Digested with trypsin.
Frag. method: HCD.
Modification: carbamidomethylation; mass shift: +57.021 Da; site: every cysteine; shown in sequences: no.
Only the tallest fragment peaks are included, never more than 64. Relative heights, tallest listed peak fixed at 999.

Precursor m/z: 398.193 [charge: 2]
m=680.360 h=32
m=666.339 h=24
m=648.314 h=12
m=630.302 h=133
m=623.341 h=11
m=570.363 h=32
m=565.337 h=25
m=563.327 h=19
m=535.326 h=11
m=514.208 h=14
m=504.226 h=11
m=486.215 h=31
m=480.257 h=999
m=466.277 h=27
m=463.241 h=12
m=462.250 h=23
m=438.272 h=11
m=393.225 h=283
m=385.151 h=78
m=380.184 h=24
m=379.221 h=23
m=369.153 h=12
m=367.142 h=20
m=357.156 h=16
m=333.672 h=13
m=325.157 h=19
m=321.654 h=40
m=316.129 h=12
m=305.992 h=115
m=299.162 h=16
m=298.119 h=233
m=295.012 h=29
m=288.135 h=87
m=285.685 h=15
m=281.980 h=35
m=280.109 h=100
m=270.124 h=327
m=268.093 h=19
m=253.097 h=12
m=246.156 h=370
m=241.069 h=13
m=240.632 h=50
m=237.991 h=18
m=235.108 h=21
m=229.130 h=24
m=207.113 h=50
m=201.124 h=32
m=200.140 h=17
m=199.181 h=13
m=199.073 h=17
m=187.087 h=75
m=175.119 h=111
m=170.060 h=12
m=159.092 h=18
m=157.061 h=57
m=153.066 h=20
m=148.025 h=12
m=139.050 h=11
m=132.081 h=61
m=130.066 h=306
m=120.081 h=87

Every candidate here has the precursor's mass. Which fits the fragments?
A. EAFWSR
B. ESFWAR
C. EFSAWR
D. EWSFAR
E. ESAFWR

D - EWSFAR.

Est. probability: 0.98
Fragment assignments: 175.12 = y1+, 246.16 = y2+, 393.23 = y3+, 480.26 = y4+, 240.63 = y4++, 666.34 = y5+, 333.67 = y5++, 316.13 = b2+, 229.13 = y2-NH3+, 462.25 = y4-H2O+, 325.16 = y5-NH3++, 298.12 = b2-H2O+, 385.15 = b3-H2O+, 288.14 = a2+, 207.11 = internal-SF-CO, 235.11 = internal-SF, 120.08 = F immonium, 159.09 = W immonium